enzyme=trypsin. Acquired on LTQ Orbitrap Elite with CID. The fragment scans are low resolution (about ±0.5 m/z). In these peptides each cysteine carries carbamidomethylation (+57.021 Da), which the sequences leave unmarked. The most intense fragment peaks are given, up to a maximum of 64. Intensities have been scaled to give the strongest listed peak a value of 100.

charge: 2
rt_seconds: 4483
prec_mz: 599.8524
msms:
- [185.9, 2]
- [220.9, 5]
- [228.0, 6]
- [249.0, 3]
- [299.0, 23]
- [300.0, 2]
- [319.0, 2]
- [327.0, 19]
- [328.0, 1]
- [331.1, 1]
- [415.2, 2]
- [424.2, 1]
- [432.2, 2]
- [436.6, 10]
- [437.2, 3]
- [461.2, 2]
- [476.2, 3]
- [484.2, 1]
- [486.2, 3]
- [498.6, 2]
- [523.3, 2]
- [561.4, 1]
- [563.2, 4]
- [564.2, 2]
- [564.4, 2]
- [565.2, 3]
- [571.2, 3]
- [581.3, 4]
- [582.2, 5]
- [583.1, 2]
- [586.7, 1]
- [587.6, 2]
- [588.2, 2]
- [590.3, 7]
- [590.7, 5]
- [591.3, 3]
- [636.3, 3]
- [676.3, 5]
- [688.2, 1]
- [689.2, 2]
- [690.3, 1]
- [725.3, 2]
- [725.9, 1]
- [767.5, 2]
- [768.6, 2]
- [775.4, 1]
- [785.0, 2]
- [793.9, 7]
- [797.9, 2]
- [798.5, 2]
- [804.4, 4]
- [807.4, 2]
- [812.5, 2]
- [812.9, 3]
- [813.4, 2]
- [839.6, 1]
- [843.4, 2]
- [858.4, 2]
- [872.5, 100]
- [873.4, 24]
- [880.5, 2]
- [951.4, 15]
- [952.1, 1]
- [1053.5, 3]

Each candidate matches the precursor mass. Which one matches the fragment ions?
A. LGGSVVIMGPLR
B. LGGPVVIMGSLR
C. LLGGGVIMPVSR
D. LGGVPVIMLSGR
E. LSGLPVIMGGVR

The answer is D. Matching b and y ions: 3 for A, 10 for B, 1 for C, 15 for D and 2 for E.

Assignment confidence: 0.99
Assigned peaks: b3 228.0 | a4 299.0 | y3 319.0 | b4 327.0 | y4-NH3 415.2 | y4 432.2 | y8++ 436.6 | y5 563.2 | b7 636.3 | y6 676.3 | b8 767.5 | y8 872.5 | y8 M+1 873.4 | b9 880.5